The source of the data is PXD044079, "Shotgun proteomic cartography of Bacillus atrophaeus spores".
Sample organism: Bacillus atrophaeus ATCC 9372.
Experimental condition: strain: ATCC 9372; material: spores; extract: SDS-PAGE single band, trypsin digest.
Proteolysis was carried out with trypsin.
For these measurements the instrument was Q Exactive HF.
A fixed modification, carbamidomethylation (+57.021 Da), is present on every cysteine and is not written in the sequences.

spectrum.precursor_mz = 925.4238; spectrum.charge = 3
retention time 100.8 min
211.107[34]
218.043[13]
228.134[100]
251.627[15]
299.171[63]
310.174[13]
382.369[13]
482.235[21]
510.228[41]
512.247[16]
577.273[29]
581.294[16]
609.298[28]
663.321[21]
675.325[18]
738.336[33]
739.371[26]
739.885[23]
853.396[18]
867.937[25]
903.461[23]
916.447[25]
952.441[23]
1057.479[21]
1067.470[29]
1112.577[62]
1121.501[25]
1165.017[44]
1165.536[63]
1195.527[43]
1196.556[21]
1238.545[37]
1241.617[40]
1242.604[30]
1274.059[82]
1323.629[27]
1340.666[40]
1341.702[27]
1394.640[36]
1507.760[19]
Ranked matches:
  VQAFSETCSQEIAKQDVFEWSER (probable, 90%)
Mods: only the fixed ones
Elemental formula: C120H180N32O42S
Theoretical neutral mass: 2773.2654 Da
Error: -5.7 ppm
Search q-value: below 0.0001
Protein match: Piezosome subunit (BATR1942_10695, A0ABN3ZBA1)
Protein positions: 108-130
Observed mass: 2773.250 Da
Order not fixed by the main ion series: V1-Q2, E6-E11, F18-E19, W20-R23
Labelled peaks:
211.107  b2-NH3
228.134  b2
299.171  b3
577.273  y4
853.396  y6
952.441  y7
1067.470  y8
1121.501  y18^2
1165.017  y19^2
1195.527  y9
1238.545  y20^2
1274.059  y21^2
1323.629  y10
1394.640  y11
1507.760  y12